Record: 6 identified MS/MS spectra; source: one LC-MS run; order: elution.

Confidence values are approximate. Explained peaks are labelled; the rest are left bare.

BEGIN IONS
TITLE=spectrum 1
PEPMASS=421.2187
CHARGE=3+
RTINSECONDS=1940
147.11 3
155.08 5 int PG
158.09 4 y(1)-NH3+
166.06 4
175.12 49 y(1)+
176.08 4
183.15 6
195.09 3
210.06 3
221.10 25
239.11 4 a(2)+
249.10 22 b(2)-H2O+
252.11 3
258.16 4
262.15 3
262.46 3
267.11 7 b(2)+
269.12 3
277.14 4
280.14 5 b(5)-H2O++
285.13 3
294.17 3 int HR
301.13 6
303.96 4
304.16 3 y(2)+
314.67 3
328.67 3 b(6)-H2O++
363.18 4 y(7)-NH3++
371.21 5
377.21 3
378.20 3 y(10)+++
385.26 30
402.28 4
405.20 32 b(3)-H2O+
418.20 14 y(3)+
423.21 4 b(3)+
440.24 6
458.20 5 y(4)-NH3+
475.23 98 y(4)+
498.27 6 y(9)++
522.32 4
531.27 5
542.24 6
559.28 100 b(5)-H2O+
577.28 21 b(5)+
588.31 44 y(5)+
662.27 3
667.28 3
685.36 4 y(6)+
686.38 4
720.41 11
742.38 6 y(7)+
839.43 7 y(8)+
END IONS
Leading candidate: EHRPGPIGNER - 99%

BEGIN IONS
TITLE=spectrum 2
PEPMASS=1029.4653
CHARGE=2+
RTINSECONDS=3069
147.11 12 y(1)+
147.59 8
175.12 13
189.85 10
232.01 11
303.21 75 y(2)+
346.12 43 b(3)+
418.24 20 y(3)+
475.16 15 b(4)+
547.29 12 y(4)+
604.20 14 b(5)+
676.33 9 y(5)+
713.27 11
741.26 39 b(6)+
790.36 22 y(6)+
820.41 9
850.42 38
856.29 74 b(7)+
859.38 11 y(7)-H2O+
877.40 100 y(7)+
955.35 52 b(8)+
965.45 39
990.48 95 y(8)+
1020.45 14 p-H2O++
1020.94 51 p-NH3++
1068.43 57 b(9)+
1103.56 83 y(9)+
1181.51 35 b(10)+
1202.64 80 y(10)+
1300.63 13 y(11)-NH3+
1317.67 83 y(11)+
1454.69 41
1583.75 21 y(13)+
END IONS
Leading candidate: C(+57.02)GQEEHDVLLSNEEDRK - 99%

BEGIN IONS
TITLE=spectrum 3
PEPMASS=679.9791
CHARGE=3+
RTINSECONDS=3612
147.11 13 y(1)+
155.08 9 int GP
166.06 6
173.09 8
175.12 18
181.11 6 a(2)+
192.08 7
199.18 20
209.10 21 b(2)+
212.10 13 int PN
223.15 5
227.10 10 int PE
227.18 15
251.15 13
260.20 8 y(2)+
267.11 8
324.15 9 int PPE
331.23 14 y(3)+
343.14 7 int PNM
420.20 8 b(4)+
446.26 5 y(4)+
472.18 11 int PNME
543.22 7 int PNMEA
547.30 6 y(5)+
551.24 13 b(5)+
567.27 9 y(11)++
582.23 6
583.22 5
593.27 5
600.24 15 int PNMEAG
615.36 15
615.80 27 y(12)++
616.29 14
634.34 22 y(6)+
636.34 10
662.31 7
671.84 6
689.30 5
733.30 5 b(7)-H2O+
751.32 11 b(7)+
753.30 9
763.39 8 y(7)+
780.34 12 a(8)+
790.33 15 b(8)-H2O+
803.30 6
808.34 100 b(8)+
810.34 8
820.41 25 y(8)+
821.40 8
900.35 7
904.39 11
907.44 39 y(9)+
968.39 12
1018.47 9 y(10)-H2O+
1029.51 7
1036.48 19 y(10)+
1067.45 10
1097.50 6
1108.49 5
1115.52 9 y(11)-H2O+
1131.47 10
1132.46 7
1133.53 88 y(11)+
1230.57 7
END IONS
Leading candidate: AHPNMEAGPPESGESTDALK - 99%

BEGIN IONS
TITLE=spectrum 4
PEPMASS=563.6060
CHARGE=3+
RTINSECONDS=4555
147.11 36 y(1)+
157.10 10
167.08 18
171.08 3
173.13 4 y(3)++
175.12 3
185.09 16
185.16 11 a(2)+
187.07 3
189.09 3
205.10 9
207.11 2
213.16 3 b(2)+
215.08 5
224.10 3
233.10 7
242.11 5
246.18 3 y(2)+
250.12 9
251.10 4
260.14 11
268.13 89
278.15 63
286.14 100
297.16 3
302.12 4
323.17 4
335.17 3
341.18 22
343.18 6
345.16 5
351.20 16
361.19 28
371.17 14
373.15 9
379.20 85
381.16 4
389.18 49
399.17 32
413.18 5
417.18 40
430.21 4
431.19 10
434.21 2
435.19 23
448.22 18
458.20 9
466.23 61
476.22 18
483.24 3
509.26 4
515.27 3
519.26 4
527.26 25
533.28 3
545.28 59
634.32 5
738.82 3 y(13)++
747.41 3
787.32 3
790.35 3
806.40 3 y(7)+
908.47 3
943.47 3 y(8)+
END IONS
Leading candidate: VLDAESMHDC(+57.02)VSVVK - 90%

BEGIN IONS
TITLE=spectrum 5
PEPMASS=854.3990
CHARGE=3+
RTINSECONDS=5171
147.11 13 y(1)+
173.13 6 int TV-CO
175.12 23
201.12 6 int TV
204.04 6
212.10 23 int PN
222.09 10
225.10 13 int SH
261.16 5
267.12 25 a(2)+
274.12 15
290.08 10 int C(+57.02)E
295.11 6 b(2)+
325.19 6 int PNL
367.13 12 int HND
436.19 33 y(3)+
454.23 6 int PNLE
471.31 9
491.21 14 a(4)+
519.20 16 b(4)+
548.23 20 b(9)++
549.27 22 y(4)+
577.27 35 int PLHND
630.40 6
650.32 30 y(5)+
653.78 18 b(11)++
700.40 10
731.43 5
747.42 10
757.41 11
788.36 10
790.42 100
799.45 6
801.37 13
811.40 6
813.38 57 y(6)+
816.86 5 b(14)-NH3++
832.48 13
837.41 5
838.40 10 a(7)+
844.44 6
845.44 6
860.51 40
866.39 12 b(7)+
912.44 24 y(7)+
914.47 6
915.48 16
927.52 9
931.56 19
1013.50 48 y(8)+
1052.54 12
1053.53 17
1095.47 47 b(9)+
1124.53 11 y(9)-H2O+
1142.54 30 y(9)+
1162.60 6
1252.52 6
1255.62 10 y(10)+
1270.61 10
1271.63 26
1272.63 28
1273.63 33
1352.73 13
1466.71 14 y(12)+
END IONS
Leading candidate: MYSHPLHNDPNLETVYTLC(+57.02)EK - 99%

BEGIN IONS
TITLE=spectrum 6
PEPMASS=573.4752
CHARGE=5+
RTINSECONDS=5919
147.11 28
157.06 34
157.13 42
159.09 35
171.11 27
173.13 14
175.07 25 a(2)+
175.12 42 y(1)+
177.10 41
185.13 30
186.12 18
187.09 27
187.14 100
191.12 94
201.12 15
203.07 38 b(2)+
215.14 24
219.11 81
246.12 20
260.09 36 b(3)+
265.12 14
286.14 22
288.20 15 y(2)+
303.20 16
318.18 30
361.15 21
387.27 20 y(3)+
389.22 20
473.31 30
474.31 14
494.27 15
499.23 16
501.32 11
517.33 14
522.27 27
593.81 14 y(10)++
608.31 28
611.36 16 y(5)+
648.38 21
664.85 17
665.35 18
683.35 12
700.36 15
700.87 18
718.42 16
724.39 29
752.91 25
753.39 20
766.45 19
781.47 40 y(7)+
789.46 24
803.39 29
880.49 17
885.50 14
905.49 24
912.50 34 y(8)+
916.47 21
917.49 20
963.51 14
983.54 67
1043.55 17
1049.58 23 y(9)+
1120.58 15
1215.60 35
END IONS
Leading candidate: SDGFPTYHLAC(+57.02)VVDDHHMGISHVLR - 90%

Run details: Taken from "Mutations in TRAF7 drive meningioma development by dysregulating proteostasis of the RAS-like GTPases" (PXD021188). Taxonomy: Homo sapiens. Sample details: material: primary meningeal cells; extract: tryptic digest, total proteome. Enzymatic digestion was performed using trypsin. These spectra were measured on Q Exactive HF.